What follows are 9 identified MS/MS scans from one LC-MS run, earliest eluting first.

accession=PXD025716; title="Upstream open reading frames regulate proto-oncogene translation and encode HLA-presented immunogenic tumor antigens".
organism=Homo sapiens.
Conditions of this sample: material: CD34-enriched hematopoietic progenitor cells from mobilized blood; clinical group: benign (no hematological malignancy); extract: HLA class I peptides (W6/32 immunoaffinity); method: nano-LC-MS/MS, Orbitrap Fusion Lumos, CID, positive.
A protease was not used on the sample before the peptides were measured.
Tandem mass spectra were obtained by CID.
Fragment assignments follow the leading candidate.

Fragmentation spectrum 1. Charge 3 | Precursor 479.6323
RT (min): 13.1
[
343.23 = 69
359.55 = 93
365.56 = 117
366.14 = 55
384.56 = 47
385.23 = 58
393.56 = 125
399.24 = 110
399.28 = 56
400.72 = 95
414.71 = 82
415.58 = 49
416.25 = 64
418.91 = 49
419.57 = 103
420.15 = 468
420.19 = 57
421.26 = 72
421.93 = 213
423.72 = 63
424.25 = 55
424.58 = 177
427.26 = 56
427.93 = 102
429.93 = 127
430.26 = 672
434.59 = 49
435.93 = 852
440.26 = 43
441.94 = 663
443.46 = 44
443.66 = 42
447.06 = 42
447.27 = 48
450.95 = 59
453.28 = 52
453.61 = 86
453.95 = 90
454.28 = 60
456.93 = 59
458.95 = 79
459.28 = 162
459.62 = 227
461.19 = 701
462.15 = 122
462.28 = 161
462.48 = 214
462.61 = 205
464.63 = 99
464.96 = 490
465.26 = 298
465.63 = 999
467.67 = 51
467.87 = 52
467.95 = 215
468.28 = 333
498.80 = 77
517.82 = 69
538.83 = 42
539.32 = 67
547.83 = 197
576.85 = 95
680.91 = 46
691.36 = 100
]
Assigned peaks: {"430.26": "y6^2+", "498.80": "y7^2+", "576.85": "y8^2+", "538.83": "b7^2+", "343.23": "y3-H2O", "421.26": "y6-H2O^2+"}
Peptide candidates:
1) KRRHWRRTKL | high

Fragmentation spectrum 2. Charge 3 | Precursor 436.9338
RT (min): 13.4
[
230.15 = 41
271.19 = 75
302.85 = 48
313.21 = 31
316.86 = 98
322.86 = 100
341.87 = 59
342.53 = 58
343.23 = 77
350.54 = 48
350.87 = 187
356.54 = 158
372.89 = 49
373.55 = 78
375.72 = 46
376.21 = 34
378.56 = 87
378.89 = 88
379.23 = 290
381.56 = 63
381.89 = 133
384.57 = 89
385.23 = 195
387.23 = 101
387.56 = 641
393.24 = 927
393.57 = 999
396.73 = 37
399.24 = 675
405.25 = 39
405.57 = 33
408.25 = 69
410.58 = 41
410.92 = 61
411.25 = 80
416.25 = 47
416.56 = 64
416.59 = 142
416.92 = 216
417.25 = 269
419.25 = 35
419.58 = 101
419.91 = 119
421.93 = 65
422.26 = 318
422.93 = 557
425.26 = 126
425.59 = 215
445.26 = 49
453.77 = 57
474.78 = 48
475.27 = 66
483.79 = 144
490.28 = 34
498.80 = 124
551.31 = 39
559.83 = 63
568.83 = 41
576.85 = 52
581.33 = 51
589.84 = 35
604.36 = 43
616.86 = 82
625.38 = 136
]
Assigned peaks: {"498.80": "y7^2+", "576.85": "y8^2+", "313.21": "b2", "396.73": "b5^2+", "474.78": "b6^2+", "343.23": "y3-H2O", "490.28": "y7-NH3^2+"}
Peptide candidates:
1) RRHWRRTKL | high

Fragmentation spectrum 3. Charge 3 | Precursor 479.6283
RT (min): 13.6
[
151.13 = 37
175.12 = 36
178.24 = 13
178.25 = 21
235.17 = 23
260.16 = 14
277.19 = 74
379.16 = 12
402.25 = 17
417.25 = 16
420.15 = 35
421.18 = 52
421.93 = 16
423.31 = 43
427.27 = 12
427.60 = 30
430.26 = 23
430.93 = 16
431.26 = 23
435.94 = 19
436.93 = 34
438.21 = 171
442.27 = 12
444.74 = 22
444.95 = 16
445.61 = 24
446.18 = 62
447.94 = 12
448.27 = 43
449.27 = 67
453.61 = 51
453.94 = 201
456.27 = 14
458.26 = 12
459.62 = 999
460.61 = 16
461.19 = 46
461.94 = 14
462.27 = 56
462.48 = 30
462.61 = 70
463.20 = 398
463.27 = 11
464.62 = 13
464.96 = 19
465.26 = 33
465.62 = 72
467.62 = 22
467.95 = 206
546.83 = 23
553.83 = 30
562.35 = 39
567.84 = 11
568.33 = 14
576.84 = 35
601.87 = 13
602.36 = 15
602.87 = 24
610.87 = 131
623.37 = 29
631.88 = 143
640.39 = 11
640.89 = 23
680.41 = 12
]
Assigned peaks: {"175.12": "y1", "576.84": "y8^2+", "436.93": "y9^3+", "448.27": "b3", "402.25": "b6^2+", "553.83": "b8^2+", "631.88": "b9^2+", "568.33": "y8-NH3^2+", "623.37": "b9-NH3^2+"}
Peptide candidates:
1) KRYQVKFRRR | high

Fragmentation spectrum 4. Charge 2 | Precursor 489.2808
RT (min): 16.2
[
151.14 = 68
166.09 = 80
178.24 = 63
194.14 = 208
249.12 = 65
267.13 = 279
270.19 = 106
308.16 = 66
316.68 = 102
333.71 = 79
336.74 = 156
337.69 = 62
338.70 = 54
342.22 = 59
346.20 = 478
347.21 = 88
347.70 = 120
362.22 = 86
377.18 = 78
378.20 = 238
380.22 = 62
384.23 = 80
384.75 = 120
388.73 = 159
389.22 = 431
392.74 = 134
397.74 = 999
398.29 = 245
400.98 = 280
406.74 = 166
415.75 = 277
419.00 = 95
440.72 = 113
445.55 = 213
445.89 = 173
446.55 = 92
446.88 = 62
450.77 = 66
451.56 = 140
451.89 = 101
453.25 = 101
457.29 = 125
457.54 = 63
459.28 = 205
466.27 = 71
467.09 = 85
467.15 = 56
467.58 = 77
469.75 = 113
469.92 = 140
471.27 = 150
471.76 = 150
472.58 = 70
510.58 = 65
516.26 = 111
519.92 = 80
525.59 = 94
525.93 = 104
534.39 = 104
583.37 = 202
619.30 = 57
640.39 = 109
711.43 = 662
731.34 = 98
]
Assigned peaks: {"166.09": "y1", "267.13": "y2", "270.19": "b2", "398.29": "b3", "583.37": "b5", "640.39": "b6", "711.43": "b7", "406.74": "b8^2+", "249.12": "y2-H2O", "377.18": "y4-H2O", "347.21": "b7-H2O^2+", "347.70": "b7-NH3^2+", "397.74": "b8-H2O^2+"}
Peptide candidates:
1) RLKGQGATF | very high

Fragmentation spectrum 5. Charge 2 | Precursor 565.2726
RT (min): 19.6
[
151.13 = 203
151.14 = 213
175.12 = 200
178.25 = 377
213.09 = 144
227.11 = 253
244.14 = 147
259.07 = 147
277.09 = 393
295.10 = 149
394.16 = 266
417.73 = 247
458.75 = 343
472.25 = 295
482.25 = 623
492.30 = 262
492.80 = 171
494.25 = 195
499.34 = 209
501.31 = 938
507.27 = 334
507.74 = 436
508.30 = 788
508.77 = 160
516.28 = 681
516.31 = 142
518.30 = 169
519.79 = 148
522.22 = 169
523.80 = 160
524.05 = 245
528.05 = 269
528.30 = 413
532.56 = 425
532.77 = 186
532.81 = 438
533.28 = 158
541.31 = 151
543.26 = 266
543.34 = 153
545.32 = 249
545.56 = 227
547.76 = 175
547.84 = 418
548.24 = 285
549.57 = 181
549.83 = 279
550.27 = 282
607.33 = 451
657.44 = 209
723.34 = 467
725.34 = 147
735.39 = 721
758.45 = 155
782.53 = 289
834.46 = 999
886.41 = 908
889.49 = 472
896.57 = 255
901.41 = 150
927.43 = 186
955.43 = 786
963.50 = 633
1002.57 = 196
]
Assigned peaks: {"175.12": "y1", "723.34": "y6", "886.41": "y7", "244.14": "b2", "725.34": "b6", "955.43": "b8", "227.11": "b2-NH3", "927.43": "a8"}
Peptide candidates:
1) SRYGFNTER | high
Likely also present: ARHELQVEM[Oxidation], 2+, precursor 564.78. Ions: y2 295.10, y3 394.16, b4 494.25, y4 522.22, b5 607.33, b6 735.39, b7 834.46, y7 901.41, b8 963.50

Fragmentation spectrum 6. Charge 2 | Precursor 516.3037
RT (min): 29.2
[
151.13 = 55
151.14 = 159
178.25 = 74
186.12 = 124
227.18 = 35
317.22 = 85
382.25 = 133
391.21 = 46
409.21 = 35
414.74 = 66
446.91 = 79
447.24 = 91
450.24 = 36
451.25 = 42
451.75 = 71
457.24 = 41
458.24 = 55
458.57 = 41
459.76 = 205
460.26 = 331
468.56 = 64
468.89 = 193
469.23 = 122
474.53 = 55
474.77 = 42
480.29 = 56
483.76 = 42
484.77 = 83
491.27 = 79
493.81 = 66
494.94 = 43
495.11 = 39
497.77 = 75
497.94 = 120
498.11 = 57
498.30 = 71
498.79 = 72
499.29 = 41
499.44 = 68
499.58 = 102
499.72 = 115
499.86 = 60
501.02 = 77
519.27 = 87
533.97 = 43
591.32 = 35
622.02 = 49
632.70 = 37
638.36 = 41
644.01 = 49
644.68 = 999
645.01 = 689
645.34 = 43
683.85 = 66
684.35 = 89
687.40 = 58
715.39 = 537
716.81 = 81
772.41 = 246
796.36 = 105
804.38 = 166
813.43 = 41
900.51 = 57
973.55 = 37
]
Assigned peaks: {"317.22": "y3", "391.21": "b3", "519.27": "b4", "715.39": "b6", "772.41": "b7", "900.51": "b8", "491.27": "a4", "687.40": "a6"}
Peptide candidates:
1) SRFQPVGKL | high

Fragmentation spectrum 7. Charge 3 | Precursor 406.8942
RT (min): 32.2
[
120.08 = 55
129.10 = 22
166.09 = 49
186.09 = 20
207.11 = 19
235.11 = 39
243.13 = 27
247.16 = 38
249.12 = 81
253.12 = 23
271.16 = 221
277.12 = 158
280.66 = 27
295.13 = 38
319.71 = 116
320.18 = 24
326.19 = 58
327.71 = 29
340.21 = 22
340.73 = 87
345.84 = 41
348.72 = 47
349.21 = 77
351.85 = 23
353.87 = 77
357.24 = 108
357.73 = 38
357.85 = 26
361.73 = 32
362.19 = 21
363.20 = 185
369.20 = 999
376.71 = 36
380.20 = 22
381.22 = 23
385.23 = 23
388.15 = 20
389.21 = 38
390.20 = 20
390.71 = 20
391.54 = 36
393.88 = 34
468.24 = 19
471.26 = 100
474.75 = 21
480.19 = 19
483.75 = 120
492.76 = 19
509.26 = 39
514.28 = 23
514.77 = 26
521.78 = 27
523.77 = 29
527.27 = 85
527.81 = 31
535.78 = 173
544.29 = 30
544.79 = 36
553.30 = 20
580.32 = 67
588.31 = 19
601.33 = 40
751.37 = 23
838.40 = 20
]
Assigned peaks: {"348.72": "b5^2+", "544.29": "b8^2+", "243.13": "y2-H2O", "390.20": "y3-H2O", "340.21": "b5-NH3^2+", "471.26": "b7-NH3^2+", "535.78": "b8-NH3^2+", "120.08": "immonium F"}
Peptide candidates:
1) RRNLRDFEL | high
Likely also present: HRFFYSKSF, 3+, precursor 406.87. Ions: y1 166.09, y2 253.12, y3 381.22, y4 468.24, b4 588.31, b5 751.37, b6 838.40

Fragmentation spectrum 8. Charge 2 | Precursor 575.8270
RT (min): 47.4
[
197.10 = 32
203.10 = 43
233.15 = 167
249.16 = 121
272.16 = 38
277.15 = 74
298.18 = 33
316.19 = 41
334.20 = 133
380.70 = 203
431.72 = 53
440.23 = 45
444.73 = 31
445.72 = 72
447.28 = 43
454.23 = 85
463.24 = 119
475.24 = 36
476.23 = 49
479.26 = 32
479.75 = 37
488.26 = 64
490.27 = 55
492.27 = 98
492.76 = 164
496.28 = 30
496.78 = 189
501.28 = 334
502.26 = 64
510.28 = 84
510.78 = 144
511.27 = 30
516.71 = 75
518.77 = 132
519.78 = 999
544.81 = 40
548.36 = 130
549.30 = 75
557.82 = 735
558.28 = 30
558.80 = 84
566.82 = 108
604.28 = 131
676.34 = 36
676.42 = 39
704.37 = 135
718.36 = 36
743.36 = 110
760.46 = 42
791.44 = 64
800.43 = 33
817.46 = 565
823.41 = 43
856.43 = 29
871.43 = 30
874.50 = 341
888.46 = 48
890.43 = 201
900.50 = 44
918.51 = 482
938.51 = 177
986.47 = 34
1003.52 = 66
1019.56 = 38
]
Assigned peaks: {"233.15": "y2", "334.20": "y3", "447.28": "y4", "760.46": "y7", "874.50": "y8", "277.15": "b2", "704.37": "b6", "817.46": "b7", "918.51": "b8", "510.28": "b9^2+", "316.19": "y3-H2O", "502.26": "b4-NH3", "800.43": "b7-NH3", "900.50": "b8-H2O", "249.16": "a2", "566.82": "p-H2O^2+"}
Peptide candidates:
1) YLNKNALTTL | very high

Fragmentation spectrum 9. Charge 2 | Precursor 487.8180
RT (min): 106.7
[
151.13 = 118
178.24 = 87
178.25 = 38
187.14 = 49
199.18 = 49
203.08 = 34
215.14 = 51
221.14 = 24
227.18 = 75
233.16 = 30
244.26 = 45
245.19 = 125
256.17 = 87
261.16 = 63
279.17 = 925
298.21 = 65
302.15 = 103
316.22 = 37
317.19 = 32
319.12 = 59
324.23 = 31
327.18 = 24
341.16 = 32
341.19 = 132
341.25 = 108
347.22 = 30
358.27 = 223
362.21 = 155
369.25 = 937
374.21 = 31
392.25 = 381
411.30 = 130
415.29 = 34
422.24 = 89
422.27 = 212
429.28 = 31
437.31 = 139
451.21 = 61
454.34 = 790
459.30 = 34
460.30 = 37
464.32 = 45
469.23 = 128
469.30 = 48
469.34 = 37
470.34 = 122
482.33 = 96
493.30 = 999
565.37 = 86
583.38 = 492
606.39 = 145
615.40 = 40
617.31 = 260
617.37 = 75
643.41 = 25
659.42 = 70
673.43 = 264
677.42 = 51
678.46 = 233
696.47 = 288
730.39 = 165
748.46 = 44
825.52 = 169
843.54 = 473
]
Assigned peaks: {"279.17": "y2", "392.25": "y3", "493.30": "y4", "606.39": "y5", "677.42": "y6", "748.46": "y7", "227.18": "b2", "298.21": "b3", "369.25": "b4", "482.33": "b5", "583.38": "b6", "696.47": "b7", "843.54": "b8", "261.16": "y2-H2O", "659.42": "y6-H2O", "464.32": "b5-H2O", "565.37": "b6-H2O", "678.46": "b7-H2O", "825.52": "b8-H2O", "199.18": "a2", "341.25": "a4", "454.34": "a5", "187.14": "internal-LT-CO", "215.14": "internal-LT", "256.17": "internal-LAA", "362.21": "internal-TIF"}
Peptide candidates:
1) ILAALTIFL | very high
Likely also present: AMVPFAILL, 2+, precursor 487.79. Ions: b2 203.08, y2 245.19, b3 302.15, y3 358.27, b6 617.31, y6 673.43, b7 730.39